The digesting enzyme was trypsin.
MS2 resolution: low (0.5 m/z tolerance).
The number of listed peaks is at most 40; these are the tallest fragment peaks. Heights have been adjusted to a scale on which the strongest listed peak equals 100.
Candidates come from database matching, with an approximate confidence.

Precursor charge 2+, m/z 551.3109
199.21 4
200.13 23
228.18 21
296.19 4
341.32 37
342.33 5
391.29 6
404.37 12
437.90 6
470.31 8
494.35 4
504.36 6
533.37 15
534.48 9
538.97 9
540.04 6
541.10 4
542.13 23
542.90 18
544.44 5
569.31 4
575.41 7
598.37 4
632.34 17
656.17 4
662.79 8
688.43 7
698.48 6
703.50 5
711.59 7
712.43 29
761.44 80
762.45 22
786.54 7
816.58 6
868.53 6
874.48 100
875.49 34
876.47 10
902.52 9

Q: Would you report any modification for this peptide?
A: None to report.

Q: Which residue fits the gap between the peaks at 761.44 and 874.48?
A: A difference of 113.04 is observed; it matches leucine or isoleucine (L/I), residue mass 113.08.

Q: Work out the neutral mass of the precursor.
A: It is 1100.607 Da, since (m/z − 1.00728) × 2 gives that value.

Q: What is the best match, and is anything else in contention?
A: NLIEVEGLSK (almost certain)

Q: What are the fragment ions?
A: 200.13 a2; 228.18 b2; 341.32 b3; 404.37 y4; 437.90 y8++; 470.31 b4; 494.35 y9++; 533.37 y5; 542.13 p-H2O++; 569.31 b5; 632.34 y6; 698.48 b6; 761.44 y7; 762.45 y7 isotope; 868.53 b8; 874.48 y8; 875.49 y8 isotope

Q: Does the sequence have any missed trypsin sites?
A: None.